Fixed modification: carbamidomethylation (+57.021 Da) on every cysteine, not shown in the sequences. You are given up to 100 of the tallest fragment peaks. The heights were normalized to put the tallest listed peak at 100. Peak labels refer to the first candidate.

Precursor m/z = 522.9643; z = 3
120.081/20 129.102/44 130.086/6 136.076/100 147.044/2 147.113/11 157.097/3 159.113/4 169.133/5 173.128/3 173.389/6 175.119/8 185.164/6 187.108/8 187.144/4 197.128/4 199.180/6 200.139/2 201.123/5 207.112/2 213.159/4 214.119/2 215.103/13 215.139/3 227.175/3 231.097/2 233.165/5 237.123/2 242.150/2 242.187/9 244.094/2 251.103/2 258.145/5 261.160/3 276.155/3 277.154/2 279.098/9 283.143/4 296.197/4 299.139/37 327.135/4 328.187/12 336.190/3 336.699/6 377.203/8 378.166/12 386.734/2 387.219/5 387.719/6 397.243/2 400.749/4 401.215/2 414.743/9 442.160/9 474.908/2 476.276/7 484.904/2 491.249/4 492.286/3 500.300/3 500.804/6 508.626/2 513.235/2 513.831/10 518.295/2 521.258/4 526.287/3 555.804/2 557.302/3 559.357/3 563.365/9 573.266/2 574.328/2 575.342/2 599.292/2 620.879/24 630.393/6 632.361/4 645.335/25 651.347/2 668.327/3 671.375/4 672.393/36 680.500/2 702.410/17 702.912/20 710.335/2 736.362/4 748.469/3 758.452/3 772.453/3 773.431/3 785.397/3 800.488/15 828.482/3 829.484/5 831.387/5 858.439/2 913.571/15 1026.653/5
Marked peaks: 136.08 -> imm. Y, 129.10 -> y1-H2O, 299.14 -> a2, 672.39 -> y6, 620.88 -> y11++, 702.91 -> y12++ isotope, 702.41 -> y12++, 800.49 -> y7, 913.57 -> y8, 215.10 -> int(DV), 378.17 -> int(YDV), 328.19 -> y6-NH3++, 147.11 -> y1, 513.83 -> y9++, 242.19 -> int(LK), 279.10 -> int(YD), 563.37 -> y10++, 442.16 -> b3, 377.20 -> y3, 187.11 -> int(DV-CO), 476.28 -> y4, 185.16 -> int(VI-CO), 130.09 -> y1-NH3, 199.18 -> int(IL-CO), 336.70 -> y6++, 258.15 -> y2-H2O, 169.13 -> int(PV-CO), 201.12 -> int(VT), 1026.65 -> y9, 491.25 -> int(YDVI), 327.14 -> b2, 197.13 -> int(PV), 296.20 -> int(PVV), 213.16 -> int(VI), 400.75 -> y7++, 173.13 -> int(VT-CO), 227.18 -> int(IL), 276.16 -> y2, 526.29 -> int(PVVTE), 251.10 -> int(YD-CO), 575.34 -> y5, 397.24 -> int(PVVT), 231.10 -> int(TE)
Leading candidate: YYDVILKPVVTEK
Probability correct: 0.99
Formula: C75H119N15O21 | Monoisotopic mass: 1565.8705 Da | Residues whose order the peaks leave open: none

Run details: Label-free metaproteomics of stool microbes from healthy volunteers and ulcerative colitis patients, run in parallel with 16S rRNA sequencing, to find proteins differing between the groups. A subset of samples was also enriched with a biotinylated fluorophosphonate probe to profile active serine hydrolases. The sample: organism: human gut microbiota; material: fecal microbes (stool). The enzyme used for digestion was trypsin. Measured on Orbitrap Fusion (HCD).